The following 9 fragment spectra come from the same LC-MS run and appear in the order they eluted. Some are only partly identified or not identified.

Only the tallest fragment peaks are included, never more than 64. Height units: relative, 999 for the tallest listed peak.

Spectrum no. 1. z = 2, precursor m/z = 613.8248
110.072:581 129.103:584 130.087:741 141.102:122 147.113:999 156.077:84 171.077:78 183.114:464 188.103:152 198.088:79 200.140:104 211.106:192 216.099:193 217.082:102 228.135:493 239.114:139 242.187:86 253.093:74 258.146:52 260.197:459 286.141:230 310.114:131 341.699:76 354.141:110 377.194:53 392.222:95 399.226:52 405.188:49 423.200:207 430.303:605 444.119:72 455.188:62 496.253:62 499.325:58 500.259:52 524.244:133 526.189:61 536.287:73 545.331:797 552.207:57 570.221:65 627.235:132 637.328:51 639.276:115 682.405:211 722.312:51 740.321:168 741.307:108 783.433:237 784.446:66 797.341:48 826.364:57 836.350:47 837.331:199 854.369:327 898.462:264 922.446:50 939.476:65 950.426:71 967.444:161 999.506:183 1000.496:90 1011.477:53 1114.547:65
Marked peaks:
ion	m/z
imm. H	110.072
y1-H2O	129.103
y1-NH3	130.087
y1	147.113
NT-CO internal	188.103
NT-H2O internal	198.088
a2	200.140
b2-NH3	211.106
NT internal	216.099
TD internal	217.082
b2	228.135
TH internal	239.114
y2-H2O	242.187
HN[+0.9840] internal	253.093
y2	260.197
N[+0.9840]GI internal	286.141
HN[+0.9840]G internal	310.114
y6²⁺	341.699
DTH internal	354.141
y7²⁺	392.222
N[+0.9840]GII internal	399.226
HN[+0.9840]GI internal	423.200
y4	430.303
TDTH internal	455.188
y9²⁺	500.259
y5	545.331
y7	783.433
b7	797.341
b8-H2O	836.350
b8-NH3	837.331
b8	854.369
y8	898.462
b9-NH3	950.426
b9	967.444
y9	999.506
Best hit: INTDTHN[+0.9840]GIIK [99%]
Modified residues: deamidation on N7

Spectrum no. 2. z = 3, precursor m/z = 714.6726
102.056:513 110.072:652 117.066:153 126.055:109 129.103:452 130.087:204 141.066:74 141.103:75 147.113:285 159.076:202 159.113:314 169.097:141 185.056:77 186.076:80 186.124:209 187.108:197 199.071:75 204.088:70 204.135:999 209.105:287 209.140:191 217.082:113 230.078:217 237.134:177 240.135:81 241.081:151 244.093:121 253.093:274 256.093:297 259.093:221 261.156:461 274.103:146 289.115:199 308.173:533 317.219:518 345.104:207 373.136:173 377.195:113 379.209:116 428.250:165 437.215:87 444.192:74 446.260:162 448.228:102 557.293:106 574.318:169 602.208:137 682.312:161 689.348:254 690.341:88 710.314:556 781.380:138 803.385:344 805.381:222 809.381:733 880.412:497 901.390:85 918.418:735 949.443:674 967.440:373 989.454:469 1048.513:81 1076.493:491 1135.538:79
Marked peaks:
ion	m/z
imm. E	102.056
imm. H	110.072
a2	117.066
y1-H2O	129.103
y1-NH3	130.087
AS-H2O internal	141.066
y1	147.113
AS internal	159.076
y3²⁺	159.113
y2-H2O	186.124
y2-NH3	187.108
SE-H2O internal	199.071
y2	204.135
AH internal	209.105
HV-CO internal	209.140
SE internal	217.082
N[+0.9840]N internal	230.078
HV internal	237.134
EE-H2O internal	241.081
DQ internal	244.093
b3-H2O	256.093
EE internal	259.093
b3	274.103
VAH internal	308.173
y3	317.219
N[+0.9840]ND internal	345.104
DQE internal	373.136
AHVA internal	379.209
y4-H2O	428.250
EVAH internal	437.215
y4	446.260
y5-NH3	557.293
y5	574.318
a7	682.312
y6	689.348
b7	710.314
a8	781.380
y7	803.385
b8	809.381
b9	880.412
y8-NH3	901.390
y8	918.418
b10-H2O	949.443
b10	967.440
y9	989.454
b11-H2O	1048.513
y10	1076.493
b12-H2O	1135.538
Best hit: GSEEVAHVASVSAN[+0.9840]NDQEIGK [85%]; alternatively GSEEVAHVASVSANN[+0.9840]DQEIGK [15%]
Modified residues: deamidation on N14

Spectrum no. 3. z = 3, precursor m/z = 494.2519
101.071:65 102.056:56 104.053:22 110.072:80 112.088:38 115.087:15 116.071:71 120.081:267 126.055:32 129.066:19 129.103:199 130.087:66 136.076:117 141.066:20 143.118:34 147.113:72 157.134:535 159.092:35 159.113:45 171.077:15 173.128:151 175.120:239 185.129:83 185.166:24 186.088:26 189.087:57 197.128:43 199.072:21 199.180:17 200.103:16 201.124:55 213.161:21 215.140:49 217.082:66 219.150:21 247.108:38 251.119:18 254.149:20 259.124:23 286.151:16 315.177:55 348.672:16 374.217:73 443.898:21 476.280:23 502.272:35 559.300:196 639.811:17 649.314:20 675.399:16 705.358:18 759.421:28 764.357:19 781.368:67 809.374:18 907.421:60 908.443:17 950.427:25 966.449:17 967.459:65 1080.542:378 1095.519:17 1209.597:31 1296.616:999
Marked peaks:
ion	m/z
imm. Q	101.071
imm. E	102.056
imm. R-NH3	112.088
GA internal	129.066
a2	157.134
IS-CO internal	173.128
y1	175.120
b2	185.129
GGA internal	186.088
SE-CO internal	189.087
SE-H2O internal	199.072
AQ internal	200.103
IS internal	201.124
SE internal	217.082
b3-H2O	254.149
y2-NH3	286.151
y3	374.217
y5	502.272
y6	559.300
y13-H2O²⁺	639.811
y14²⁺	705.358
y8	759.421
a8	781.368
b8	809.374
y10-NH3	950.427
y10	967.459
y11	1080.542
y12	1209.597
y13	1296.616
Best hit: AISEIGESLGGAAQR with a sodium ion in place of a proton (+21.982 Da) (unlocalised) [90%]

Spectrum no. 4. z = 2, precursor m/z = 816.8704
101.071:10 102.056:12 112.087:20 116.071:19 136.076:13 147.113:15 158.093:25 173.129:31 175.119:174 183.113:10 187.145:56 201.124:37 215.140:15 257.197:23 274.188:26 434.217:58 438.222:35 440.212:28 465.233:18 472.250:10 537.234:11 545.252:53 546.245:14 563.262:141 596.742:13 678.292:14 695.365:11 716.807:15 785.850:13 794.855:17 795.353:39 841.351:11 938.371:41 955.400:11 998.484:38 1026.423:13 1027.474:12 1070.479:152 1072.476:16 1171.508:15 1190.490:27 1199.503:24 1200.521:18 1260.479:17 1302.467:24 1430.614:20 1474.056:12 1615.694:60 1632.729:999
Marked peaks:
ion	m/z
imm. E	102.056
imm. R-NH3	112.087
imm. Y	136.076
y1-NH3	158.093
a2	173.129
y1	175.119
b2-H2O	183.113
b2	201.124
y2	274.188
y3	434.217
b4	465.233
y4-H2O	545.252
y4	563.262
y5	678.292
y11²⁺	716.807
y6	841.351
y7-NH3	938.371
y7	955.400
b9	1070.479
precursor	1632.729
Best hit: VTIENVNYDEC[+57.0215]VR, carrying a sodium ion in place of a proton (+21.982 Da) at an undetermined site [90%]

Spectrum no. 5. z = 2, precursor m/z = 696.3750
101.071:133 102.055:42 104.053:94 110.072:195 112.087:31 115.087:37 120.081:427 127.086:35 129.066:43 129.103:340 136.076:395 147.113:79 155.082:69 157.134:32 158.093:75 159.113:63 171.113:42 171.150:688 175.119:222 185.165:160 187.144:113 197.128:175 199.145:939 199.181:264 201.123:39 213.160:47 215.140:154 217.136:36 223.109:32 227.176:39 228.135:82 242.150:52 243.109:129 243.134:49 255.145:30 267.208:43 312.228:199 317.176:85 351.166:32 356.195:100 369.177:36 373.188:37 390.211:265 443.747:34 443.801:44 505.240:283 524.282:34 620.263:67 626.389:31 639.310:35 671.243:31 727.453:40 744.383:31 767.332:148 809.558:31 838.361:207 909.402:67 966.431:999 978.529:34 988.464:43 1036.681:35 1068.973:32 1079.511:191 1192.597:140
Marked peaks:
ion	m/z
GA-CO internal	101.071
imm. R-NH3	112.087
imm. F	120.081
GA internal	129.066
y1-NH3	158.093
IG internal	171.113
a2	171.150
y1	175.119
VL-CO internal	185.165
b2	199.145
LI-CO internal	199.181
VL internal	213.160
LI internal	227.176
IGA internal	242.150
b3	312.228
y3-NH3	373.188
y3	390.211
y4	505.240
y5	620.263
y6	767.332
y7	838.361
y8	909.402
y9	966.431
y10	1079.511
y11	1192.597
Best hit: VVLIGAAFDDNTR selected as M+1 [99%]
Modified residues: none

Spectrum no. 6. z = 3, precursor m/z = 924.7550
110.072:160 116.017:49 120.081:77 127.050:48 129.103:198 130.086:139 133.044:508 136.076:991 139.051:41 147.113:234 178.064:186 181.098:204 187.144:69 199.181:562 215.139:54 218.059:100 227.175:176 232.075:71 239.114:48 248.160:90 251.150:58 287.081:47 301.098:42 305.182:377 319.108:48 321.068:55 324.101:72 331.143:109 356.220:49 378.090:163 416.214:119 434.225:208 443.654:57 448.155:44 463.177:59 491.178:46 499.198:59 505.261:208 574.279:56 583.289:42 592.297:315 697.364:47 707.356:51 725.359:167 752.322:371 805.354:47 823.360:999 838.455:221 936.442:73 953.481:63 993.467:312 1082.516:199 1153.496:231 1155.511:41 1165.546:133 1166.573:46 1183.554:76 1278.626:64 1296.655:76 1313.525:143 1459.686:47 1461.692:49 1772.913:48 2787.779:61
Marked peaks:
ion	m/z
imm. H	110.072
y1-H2O	129.103
y1-NH3	130.086
imm. C(cam)	133.044
imm. Y	136.076
y1	147.113
TL-CO internal	187.144
a2	199.181
TL internal	215.139
C[+57.0215]G internal	218.059
b2	227.175
AC[+57.0215] internal	232.075
TH internal	239.114
y2	248.160
HL internal	251.150
AC[+57.0215]S-H2O internal	301.098
y3	305.182
AC[+57.0215]S internal	319.108
C[+57.0215]C[+57.0215] internal	321.068
YC[+57.0215] internal	324.101
C[+57.0215]GI internal	331.143
b3	356.220
C[+57.0215]C[+57.0215]G internal	378.090
y4-H2O	416.214
y4	434.225
EMTH internal	499.198
y5	505.261
y6-H2O	574.279
b10-H2O²⁺	583.289
y6	592.297
b6-H2O	707.356
b6	725.359
y7	752.322
y8-H2O	805.354
y8	823.360
b7	838.455
y9	936.442
b8	953.481
y10	993.467
b9	1082.516
y11	1153.496
b10-H2O	1165.546
b10	1183.554
b11-H2O	1278.626
b11	1296.655
y12	1313.525
b12	1459.686
Best hit: LIEMTHLN[+0.9840]ETLYC[+57.0215]C[+57.0215]GIAC[+57.0215]SAEGTK [99%]
Modified residues: deamidation on N8, carbamidomethylation on C13, carbamidomethylation on C14 and carbamidomethylation on C18

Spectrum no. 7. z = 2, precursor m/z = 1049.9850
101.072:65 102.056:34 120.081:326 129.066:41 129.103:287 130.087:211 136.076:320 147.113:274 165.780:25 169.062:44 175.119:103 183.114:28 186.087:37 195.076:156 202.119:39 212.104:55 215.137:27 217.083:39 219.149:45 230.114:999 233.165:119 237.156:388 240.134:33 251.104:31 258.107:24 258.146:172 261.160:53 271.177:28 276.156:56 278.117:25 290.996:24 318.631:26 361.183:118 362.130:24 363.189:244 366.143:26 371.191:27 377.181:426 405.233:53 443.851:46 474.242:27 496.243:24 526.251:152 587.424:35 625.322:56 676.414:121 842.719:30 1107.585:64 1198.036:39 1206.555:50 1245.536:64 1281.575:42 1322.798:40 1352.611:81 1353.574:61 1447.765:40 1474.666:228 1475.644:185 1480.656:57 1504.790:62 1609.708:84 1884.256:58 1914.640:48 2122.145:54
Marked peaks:
ion	m/z
imm. Q	101.072
imm. E	102.056
imm. F	120.081
y1-H2O	129.103
y1-NH3	130.087
imm. Y	136.076
y1	147.113
a2	202.119
b2-H2O	212.104
SE internal	217.083
b2	230.114
FI-CO internal	233.165
YS internal	251.104
y2-H2O	258.146
FI internal	261.160
y2	276.156
y3	363.189
IEQ internal	371.191
b3	377.181
y4	526.251
y5	625.322
y11	1352.611
b12	1474.666
y12	1480.656
y13	1609.708
Best hit: TQFIEQFINESDVYSEK plus a sodium ion in place of a proton (+21.982 Da), site not determined [90%]

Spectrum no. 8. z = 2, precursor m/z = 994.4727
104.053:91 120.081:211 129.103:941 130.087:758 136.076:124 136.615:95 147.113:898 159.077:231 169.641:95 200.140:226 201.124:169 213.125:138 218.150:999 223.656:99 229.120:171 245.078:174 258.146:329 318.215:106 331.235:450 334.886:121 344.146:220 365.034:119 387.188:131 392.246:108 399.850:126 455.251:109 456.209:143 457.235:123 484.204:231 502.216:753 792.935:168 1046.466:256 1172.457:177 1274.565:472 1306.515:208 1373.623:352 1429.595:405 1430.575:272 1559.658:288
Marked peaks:
ion	m/z
imm. M	104.053
y1-H2O	129.103
y1-NH3	130.087
y1	147.113
b2	159.077
y2-H2O	200.140
y2-NH3	201.124
y2	218.150
VE internal	229.120
ED internal	245.078
b3	258.146
y3	331.235
VED internal	344.146
b4	387.188
b5-H2O	484.204
b5	502.216
y11	1274.565
b13	1429.595
Best hit: TGVEDIVTQMSMDEVLAK with a sodium ion in place of a proton (+21.982 Da); the site is not settled [90%]

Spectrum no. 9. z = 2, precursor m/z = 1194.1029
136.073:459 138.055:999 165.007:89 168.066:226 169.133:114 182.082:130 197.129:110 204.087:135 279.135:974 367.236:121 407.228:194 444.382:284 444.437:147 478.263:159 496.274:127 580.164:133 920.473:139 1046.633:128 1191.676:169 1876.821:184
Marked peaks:
ion	m/z
imm. Y	136.073
PV-CO internal	169.133
y1	182.082
PV internal	197.129
y2	279.135
PVVA internal	367.236
b4-H2O	407.228
b5-H2O	478.263
b5	496.274
Best hit: EPVVAIPVYYLDAYGNITEPY selected as M+1 [60%]; alternatively something unlisted [40%]

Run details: Conditions of this sample: material: cell pellet. For digestion, trypsin was used. Analysis was carried out on Q Exactive.